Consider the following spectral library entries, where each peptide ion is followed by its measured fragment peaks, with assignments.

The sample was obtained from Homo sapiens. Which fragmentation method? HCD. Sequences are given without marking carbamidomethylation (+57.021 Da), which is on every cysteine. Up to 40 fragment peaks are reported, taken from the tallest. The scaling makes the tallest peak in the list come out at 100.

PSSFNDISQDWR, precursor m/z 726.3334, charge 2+
110.072 4
120.082 32 imm(F)
129.103 5
139.087 4
157.098 12 a2
159.092 5 imm(W)
167.083 14 b2-H2O
173.129 7
175.120 19 y1
181.062 4
185.093 10 b2
207.114 7
216.099 4 internal SQ
254.114 15 b3-H2O
272.126 6 b3
285.135 4
344.173 5 y2-NH3
361.200 100 y2
377.148 4 internal FND
391.199 4
401.185 5 b4-H2O
464.180 4 internal SFND
470.207 4
476.229 5 y3
493.214 12
516.211 4 b5-NH3
604.282 5 y4
606.296 6
631.242 4 b6-NH3
648.266 8 b6
691.319 35 y5
700.195 4
804.404 23 y6
919.431 17 y7
951.471 7
1017.448 4
1033.474 18 y8
1180.544 7 y9
1267.571 14 y10
1354.616 8 y11
Confidence: high, 99%

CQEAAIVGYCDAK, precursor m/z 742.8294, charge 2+
181.061 11
239.094 11
260.196 14
272.069 12 b2-NH3
289.096 58 b2
299.062 78
300.060 51
301.059 11
307.143 31
355.667 14
359.029 39
360.028 32
415.034 12
416.037 26
418.136 44 b3
489.178 13 b4
493.209 11 y4
560.215 41 b5
614.332 12
641.307 11
656.275 14 y5
662.357 11
673.303 14 b6
711.402 21
713.292 84 y6
782.409 39
796.361 23
812.363 100 y7
846.412 51
863.432 11
873.451 10
909.441 24
925.441 43 y8
935.475 15
945.480 12
996.485 76 y9
1060.509 22
1067.515 72 y10
1196.563 64 y11
1281.626 25
Confidence: high, 99%

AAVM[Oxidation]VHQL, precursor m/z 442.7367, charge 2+
115.087 46 a2
120.081 47
141.102 11
143.081 38 b2
143.118 26
166.087 12
169.097 14
171.113 62
171.148 10
175.119 10
191.118 21
197.128 18
237.135 13
242.150 35 b3
262.150 25
266.125 12
322.690 100
339.699 11 y6-CH4SO++
363.197 16
371.699 29 y6++
384.170 10 internal M[Oxidation]VH
397.219 37 y3
434.198 11
447.230 15
476.282 29
483.237 14 internal VM[Oxidation]VH
496.291 23 y4
512.230 12 internal M[Oxidation]VHQ
518.267 15
543.263 11
547.319 42
579.324 16 y5-CH4SO
611.297 15
643.322 71 y5
644.378 96
665.335 23
678.394 15 y6-CH4SO
686.342 20
742.391 44 y6
772.431 42
Confidence: high, 98%

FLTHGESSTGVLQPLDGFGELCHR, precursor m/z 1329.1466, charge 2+
110.072 21 imm(H)
175.119 21 y1
312.178 8 y2
471.273 10 a4
472.208 7 y3
499.268 10 b4
556.288 8 b5
585.294 12 y4
685.332 20 b6
754.351 7 b7-H2O
771.356 12 y6
772.363 14 b7
841.390 6 b8-H2O
859.402 7 b8
942.433 7 b9-H2O
975.448 100 y8
1017.468 12 b10
1088.542 8 a11
1090.478 13 y9
1098.539 6
1116.533 29 b11
1148.553 13 y21++
1199.070 7 y22++
1229.620 20 b12
1246.646 6
1283.604 7
1300.614 89 y11
1320.146 7 precursor-H2O++
1320.637 14 precursor-NH3++
1357.678 32 b13
1363.691 7
1411.648 12 y12-NH3
1428.670 14 y12
1541.760 25 y13
1682.838 12 b16
1697.847 12 y15
1798.894 8 y16
1799.875 7
1972.966 8 y18
2159.024 8 y20
Confidence: high, 99%

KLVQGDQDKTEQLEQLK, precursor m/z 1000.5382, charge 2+
129.103 17 y1-H2O
183.150 8
260.197 13 y2
341.255 21 b3
370.245 12 y3-H2O
371.232 12 y3-NH3
388.257 26 y3
452.291 10 b4-NH3
469.314 11 b4
517.301 25 y4
630.386 15 y5
641.364 36 b6
758.446 16 y6
806.913 10 b14++
821.900 23 y14-NH3++
830.419 17 y14++
862.432 13 b15-NH3++
870.943 33 b15++
879.951 59 y15++
884.453 36 b8
887.486 10 y7
913.990 8
918.971 15 b16-NH3++
927.485 35 b16++
936.492 41 y16++
988.537 18 y8
991.535 43 precursor-H2O++
992.033 100 precursor-NH3++
1012.544 11 b9
1116.627 26 y9
1231.661 9 y10
1242.637 11 b11
1359.718 18 y11
1370.702 11 b12
1483.776 14 b13
1484.798 9
1531.774 23 y13
1532.757 22
1612.807 20 b14
1642.796 10 y14-NH3
Confidence: high, 99%